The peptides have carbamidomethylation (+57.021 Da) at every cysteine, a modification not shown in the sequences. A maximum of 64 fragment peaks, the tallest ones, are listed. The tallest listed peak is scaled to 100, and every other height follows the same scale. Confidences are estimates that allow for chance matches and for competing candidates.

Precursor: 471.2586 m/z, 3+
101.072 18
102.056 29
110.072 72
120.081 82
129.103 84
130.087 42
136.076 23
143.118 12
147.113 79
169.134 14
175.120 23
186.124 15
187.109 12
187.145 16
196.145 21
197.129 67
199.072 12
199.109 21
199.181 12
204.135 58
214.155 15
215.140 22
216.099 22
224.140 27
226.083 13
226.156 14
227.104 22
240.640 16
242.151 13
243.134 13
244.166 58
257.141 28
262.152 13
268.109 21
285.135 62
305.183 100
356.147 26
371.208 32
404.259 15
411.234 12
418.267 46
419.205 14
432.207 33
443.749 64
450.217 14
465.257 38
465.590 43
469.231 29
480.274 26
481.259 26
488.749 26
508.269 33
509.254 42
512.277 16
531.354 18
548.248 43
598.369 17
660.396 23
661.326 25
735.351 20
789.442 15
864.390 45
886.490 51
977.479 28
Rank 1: QLFHPEQ(deam)LITGK - medium; else QIFHPEQ(deam)LITGK - very low
I/L variants: identical fragment masses.
Observed mass: 1410.754 Da
Annotated peaks (top candidate): 305.183 is y3, 129.103 is y1-H2O, 120.081 is imm F, 147.113 is y1, 110.072 is imm H, 197.129 is internal-IT-H2O, 443.749 is y8²⁺, 285.135 is internal-FH, 204.135 is y2, 886.490 is y8, 418.267 is y4, 864.390 is b7-NH3, 465.590 is precursor-H2O³⁺ M+1, 509.254 is b4-NH3, 130.087 is y1-NH3, 465.257 is precursor-H2O³⁺, 508.269 is b4-H2O, 432.207 is b7-H2O²⁺, 371.208 is b3-H2O, 469.231 is internal-PEQ(deam)L, 102.056 is imm E, 977.479 is b8-NH3, 257.141 is internal-FH-CO, 224.140 is b2-H2O, 356.147 is internal-PEQ(deam), 488.749 is b8-H2O²⁺, 660.396 is y6, 215.140 is internal-IT, 227.104 is internal-PE, 199.109 is internal-PE-CO, 735.351 is b6-NH3, 531.354 is y5, 101.072 is a1, 187.145 is internal-IT-CO, 512.277 is y9²⁺, 186.124 is y2-H2O, 789.442 is y7, 214.155 is a2, 243.134 is internal-Q(deam)L, 242.151 is b2, 187.109 is y2-NH3

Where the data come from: The biological source of the sample is Homo sapiens. Sample conditions: material: colorectal tissue, microdissected cells (FFPE); clinical group: adenoma. The peptides come from proteins digested with trypsin. Fragmentation type: HCD.